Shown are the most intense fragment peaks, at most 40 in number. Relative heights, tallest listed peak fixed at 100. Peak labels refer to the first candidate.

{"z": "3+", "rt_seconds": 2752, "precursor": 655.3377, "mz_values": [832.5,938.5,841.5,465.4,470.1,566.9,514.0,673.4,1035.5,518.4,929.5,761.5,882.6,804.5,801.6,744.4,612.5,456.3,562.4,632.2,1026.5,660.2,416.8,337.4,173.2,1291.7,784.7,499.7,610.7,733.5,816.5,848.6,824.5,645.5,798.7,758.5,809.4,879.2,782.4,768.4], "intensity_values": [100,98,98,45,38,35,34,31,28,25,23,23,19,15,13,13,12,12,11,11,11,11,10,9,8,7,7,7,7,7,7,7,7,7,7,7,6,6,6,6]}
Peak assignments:
y6	673.4
y6 2+	337.4
y7	744.4
y8	841.5
y9	938.5
y9 2+	470.1
y10	1035.5
y10 2+	518.4
y11 2+	566.9
y16 2+	809.4
y17 2+	882.6
b6	632.2
b7	761.5
b8	832.5
b8 2+	416.8
b9	929.5
b9 2+	465.4
b10	1026.5
b10 2+	514.0
b11 2+	562.4
b12 2+	610.7
b13	1291.7
y8-NH3	824.5
b9-H2O 2+	456.3
a2	173.2
a7	733.5
a8	804.5
Peptide call: SLFGRAEAPPPPAPAENSR
Posterior probability: 99%
Alternatives: n/a
Formula: C86H134N26O27 | Bonds covered: 10 of 18 | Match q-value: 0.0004 | Measured neutral mass: 1962.991 Da | Order taken from the database: S1-L2, G4-A6, P14-R19

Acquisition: The sample derives from Pogona vitticeps. Peptides were produced with trypsin as the protease. The instrument used was Orbitrap Fusion Lumos. Fragment tolerance: 0.5 m/z.